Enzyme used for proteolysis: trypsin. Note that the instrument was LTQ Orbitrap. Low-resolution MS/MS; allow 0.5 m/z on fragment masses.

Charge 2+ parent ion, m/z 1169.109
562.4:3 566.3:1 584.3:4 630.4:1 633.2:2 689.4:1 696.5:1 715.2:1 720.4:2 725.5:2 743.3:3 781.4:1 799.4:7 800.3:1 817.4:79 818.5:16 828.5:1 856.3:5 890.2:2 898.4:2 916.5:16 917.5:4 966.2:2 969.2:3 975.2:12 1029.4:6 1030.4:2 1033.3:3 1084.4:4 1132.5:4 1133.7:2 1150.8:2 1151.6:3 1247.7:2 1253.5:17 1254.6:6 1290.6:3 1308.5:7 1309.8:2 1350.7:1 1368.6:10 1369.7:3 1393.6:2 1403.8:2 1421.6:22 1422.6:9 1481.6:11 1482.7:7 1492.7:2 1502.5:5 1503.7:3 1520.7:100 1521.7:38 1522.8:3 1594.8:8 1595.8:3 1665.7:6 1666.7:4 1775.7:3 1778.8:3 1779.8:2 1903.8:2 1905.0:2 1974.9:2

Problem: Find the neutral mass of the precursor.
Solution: Subtract 1.00728 from the m/z and multiply the result by 2: 2336.203 Da.

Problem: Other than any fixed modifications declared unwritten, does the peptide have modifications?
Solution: Yes. To be listed: carbamidomethylation on C2.

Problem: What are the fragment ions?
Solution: y(7) = 633.2, y(9) +PS = 817.4, y(10) +V = 916.5, y(11) +L = 1029.4, y(13) +SH = 1253.5, y(14) +D = 1368.6, y(15) +L = 1481.6, y(16) +L = 1594.8, y(17) +A = 1665.7, y(18) +L = 1778.8, y(20)++ +GI = 975.2, b(7) = 743.3, b(8) +L = 856.3, b(10) +LD = 1084.4, b(12) +SH = 1308.5, b(13) +L = 1421.6, b(14) +V = 1520.7, b(17) +PSA = 1775.7, b(19) +GA = 1903.8, b(20) +A = 1974.9, y(9)-H2O = 799.4, b(12)-H2O = 1290.6, a(13) = 1393.6, y(9) 13C = 818.5, y(10) 13C = 917.5, y(11) 13C = 1030.4, y(13) 13C = 1254.6, y(14) 13C = 1369.7, b(13) 13C = 1422.6, y(15) 13C = 1482.7, b(14) 13C = 1521.7, y(16) 13C = 1595.8, y(17) 13C = 1666.7, y(18) 13C = 1779.8, b(19) 13C = 1905.0

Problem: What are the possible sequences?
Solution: IC(cam)DGILALLDSHLVPSAGAAESK
Reliability: 0.99

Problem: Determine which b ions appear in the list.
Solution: b7, b8, b10, b12, b13, b14, b17, b19 and b20.